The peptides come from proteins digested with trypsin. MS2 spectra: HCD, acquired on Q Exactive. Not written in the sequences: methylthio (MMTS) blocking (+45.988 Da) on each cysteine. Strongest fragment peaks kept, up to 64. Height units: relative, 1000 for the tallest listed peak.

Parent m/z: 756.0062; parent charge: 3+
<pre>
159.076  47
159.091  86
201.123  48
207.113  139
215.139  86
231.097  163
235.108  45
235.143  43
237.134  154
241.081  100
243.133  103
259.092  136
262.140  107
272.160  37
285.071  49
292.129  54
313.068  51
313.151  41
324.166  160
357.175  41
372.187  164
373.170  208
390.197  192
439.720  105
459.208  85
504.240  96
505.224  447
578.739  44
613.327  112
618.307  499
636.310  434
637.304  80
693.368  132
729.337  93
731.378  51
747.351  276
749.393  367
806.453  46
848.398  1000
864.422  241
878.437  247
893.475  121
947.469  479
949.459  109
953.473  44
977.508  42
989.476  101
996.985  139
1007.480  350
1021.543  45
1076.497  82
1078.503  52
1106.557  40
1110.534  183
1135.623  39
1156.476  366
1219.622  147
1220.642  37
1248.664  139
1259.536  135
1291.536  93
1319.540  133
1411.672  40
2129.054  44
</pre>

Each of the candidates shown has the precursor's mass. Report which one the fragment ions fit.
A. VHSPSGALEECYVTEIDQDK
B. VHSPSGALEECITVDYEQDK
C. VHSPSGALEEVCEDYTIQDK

A = VHSPSGALEECYVTEIDQDK. Per candidate, the matched b and y ions number 20 for A, 14 for B and 12 for C.

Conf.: high, 99%
What each peak is: 201.123 internal VT | 215.139 internal LE-CO | 231.097 internal TE | 237.134 b2 | 241.081 internal EE-H2O | 243.133 internal LE | 259.092 internal EE | 262.140 y2 | 285.071 internal CY-CO | 313.068 internal CY | 313.151 internal PSGA | 324.166 b3 | 357.175 internal IDQ | 372.187 y3-H2O | 373.170 y3-NH3 | 390.197 y3 | 439.720 b9++ | 459.208 internal TEID | 504.240 b10++ | 505.224 y4 | 578.739 b11++ | 618.307 y5 | 636.310 b7 | 729.337 y6-H2O | 731.378 b8-H2O | 747.351 y6 | 749.393 b8 | 848.398 y7 | 878.437 b9 | 947.469 y8 | 989.476 b10-H2O | 1007.480 b10 | 1110.534 y9 | 1156.476 b11 | 1259.536 y10 | 1291.536 a12 | 1319.540 b12